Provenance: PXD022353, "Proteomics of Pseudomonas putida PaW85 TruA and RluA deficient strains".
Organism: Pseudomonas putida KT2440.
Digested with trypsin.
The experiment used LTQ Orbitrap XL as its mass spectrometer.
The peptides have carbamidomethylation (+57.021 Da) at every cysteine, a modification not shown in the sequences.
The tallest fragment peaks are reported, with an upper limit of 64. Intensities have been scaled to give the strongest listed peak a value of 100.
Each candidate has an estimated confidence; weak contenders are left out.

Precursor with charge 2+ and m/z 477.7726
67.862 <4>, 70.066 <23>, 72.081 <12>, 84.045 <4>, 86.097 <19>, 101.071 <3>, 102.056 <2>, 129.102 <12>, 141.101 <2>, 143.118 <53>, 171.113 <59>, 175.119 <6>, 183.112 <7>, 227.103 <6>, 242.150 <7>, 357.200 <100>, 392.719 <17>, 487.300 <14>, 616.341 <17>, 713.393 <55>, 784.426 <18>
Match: GIAPEQLAR
Confidence: 85%
Could also be: GLAPEQLAR 15%
The sequence fits with Ile and with Leu.
Modifications: none
Calculated mass: 953.5294 Da
Precursor error: +1.3 ppm
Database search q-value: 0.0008
Protein match: Transcriptional regulator, Cro/CI family (PP_1716, Q88M58)
Position in protein: 64-72
Species: Pseudomonas putida
Observed mass: 953.531 Da
Stretches of unproven order: G1-I2, Q6-A8
Matched peaks, assuming the first:
67.862 <4> ?, 70.066 <23> imm. P, 72.081 <12> ?, 84.045 <4> imm. E-H2O, 86.097 <19> imm. L/I, 101.071 <3> imm. Q, 102.056 <2> imm. E, 129.102 <12> ?, 141.101 <2> ?, 143.118 <53> a2, 171.113 <59> b2, 175.119 <6> y1, 183.112 <7> ?, 227.103 <6> PE internal, 242.150 <7> b3, 357.200 <100> y6^2, 392.719 <17> y7^2, 487.300 <14> y4, 616.341 <17> y5, 713.393 <55> y6, 784.426 <18> y7